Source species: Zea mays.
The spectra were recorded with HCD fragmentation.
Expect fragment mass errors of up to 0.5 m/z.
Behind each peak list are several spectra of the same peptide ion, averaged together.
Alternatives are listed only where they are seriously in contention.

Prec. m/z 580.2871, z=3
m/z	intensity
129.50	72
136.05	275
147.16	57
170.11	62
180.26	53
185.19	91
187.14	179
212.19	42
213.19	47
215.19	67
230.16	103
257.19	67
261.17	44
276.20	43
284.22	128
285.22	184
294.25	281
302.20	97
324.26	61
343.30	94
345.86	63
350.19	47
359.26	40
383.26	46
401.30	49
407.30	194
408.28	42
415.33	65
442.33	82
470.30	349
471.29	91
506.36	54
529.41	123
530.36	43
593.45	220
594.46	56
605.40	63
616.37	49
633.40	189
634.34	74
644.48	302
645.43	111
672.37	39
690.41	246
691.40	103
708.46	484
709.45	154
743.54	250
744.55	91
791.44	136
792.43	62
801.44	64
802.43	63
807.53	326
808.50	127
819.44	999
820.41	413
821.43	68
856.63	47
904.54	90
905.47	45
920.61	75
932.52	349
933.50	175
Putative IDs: {"HFGQYGEIVDSVIM[+15.9949]K": "very high"}
Mods: oxidation on M14; Formula: C78H119N19O24S; Matched intensity: 64%; Bond coverage: 11 of 14
Fragment ions:
129.50	72	unknown
136.05	275	immonium Y
147.16	57	y1
170.11	62	unknown
180.26	53	unknown
185.19	91	unknown
187.14	179	unknown
212.19	42	unknown
213.19	47	unknown
215.19	67	unknown
230.16	103	unknown
257.19	67	a2
261.17	44	unknown
276.20	43	y2-H2O
284.22	128	unknown
285.22	184	b2
294.25	281	y2
302.20	97	unknown
324.26	61	b3-H2O
343.30	94	unknown
345.86	63	unknown
350.19	47	unknown
359.26	40	unknown
383.26	46	unknown
401.30	49	b7-H2O^2+
407.30	194	y3
408.28	42	y3 iso1
415.33	65	unknown
442.33	82	a4
470.30	349	b4
471.29	91	b4 iso1
506.36	54	y4
529.41	123	unknown
530.36	43	unknown
593.45	220	y5
594.46	56	y5 iso1
605.40	63	a5
616.37	49	b5-NH3
633.40	189	b5
634.34	74	b5 iso1
644.48	302	unknown
645.43	111	unknown
672.37	39	b6-H2O
690.41	246	unknown
691.40	103	unknown
708.46	484	y6
709.45	154	y6 iso1
743.54	250	unknown
744.55	91	unknown
791.44	136	unknown
792.43	62	unknown
801.44	64	unknown
802.43	63	unknown
807.53	326	y7
808.50	127	y7 iso1
819.44	999	b7
820.41	413	b7 iso1
821.43	68	unknown
856.63	47	unknown
904.54	90	unknown
905.47	45	unknown
920.61	75	y8
932.52	349	b8
933.50	175	b8 iso1